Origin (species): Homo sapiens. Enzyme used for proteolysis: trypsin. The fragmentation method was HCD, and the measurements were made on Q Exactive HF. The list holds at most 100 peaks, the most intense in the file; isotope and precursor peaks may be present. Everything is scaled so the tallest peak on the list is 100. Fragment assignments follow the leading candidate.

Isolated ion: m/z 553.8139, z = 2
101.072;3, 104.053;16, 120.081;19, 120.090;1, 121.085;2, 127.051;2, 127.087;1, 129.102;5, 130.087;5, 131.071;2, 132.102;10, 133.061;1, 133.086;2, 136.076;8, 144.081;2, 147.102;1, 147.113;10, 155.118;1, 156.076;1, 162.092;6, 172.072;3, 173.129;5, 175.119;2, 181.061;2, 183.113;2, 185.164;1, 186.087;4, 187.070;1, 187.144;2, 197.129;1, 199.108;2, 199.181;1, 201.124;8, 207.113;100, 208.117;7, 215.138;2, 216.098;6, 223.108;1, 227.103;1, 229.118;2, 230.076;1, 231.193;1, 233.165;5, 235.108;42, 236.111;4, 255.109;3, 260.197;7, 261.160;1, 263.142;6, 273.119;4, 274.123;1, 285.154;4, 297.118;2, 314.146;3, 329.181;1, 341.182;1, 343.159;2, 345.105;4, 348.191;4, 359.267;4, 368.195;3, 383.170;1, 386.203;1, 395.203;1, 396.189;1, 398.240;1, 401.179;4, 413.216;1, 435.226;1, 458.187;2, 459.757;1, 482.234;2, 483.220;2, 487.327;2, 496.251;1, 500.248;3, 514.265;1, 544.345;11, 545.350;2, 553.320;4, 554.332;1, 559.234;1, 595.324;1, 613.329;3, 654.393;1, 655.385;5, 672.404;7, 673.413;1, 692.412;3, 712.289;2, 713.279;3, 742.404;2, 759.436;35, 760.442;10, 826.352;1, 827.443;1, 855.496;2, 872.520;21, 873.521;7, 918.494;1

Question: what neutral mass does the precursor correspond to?
Subtract 1.00728 from the m/z and multiply the result by 2: 1105.613 Da.

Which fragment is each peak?
Q immonium 101.072
F immonium 120.081
F immonium+i 121.085
y1-18 129.102
y1-17 130.087
y1 147.113
LS-28 internal 173.129
LS-18 internal 183.113
QG internal 186.087
LS internal 201.124
a2 207.113
a2+i 208.117
SQ internal 216.098
FL-28 internal 233.165
b2 235.108
b2+i 236.111
SQG-18 internal 255.109
y2 260.197
FL internal 261.160
SQG internal 273.119
SQG internal+i 274.123
GQV internal 285.154
QGQ internal 314.146
LSQ internal 329.181
b3 348.191
y3 359.267
LSQG internal 386.203
GQVL internal 398.240
SQGQ internal 401.179
QGQV internal 413.216
b4 435.226
y4 487.327
y5 544.345
y5+i 545.350
y6 672.404
y6+i 673.413
y7-17 742.404
y7 759.436
y7+i 760.442
y8-17 855.496
y8 872.520
y8+i 873.521

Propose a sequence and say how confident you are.
SFLSQGQVLK (99%)

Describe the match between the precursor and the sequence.
Computed m/z 553.8139, giving +0.1 ppm error.

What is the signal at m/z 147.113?
Peak at m/z 147.113, assigned y1: the last residue (K), charge 1+.